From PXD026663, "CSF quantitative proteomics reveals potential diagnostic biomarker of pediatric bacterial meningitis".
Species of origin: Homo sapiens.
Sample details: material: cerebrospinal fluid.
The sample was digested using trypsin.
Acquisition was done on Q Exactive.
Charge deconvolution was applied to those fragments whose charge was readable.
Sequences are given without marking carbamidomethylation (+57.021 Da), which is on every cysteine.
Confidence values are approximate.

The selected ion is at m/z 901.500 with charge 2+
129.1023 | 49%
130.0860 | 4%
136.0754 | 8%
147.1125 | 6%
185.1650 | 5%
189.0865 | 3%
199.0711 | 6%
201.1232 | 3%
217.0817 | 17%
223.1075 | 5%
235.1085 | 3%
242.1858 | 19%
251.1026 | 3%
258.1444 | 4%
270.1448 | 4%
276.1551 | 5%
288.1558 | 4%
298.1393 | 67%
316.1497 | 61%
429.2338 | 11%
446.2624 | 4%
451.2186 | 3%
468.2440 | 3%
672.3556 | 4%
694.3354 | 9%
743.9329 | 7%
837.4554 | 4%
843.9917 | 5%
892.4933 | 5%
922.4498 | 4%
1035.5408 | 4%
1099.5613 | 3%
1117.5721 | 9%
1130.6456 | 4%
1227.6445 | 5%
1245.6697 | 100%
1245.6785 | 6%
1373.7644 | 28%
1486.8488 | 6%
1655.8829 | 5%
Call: DTVIKPLLVEPEGLEK and a sodium ion in place of a proton (+21.982 Da), position not fixed by the fragments
Probability: 90%
Protein: Alpha-2-macroglobulin (A2M, P01023); Organism: Homo sapiens; Observed mass: 1800.985 Da
Assignments: 129.10 [y1-H2O], 130.09 [y1-NH3], 147.11 [y1], 189.09 [a2], 199.07 [b2-H2O], 201.12 [internal TV], 217.08 [b2], 223.11 [internal VE[Cation:Na]-CO], 242.19 [internal IK], 251.10 [internal VE[Cation:Na]], 258.14 [y2-H2O], 276.16 [y2], 288.16 [a3], 298.14 [b3-H2O], 316.15 [b3], 429.23 [b4], 446.26 [y4], 672.36 [y6], 743.93 [y13++], 843.99 [y15++], 892.49 [parent-H2O++], 922.45 [y8], 1035.54 [y9], 1130.65 [b10], 1245.67 [y11], 1373.76 [y12], 1486.85 [y13], 1655.88 [b15]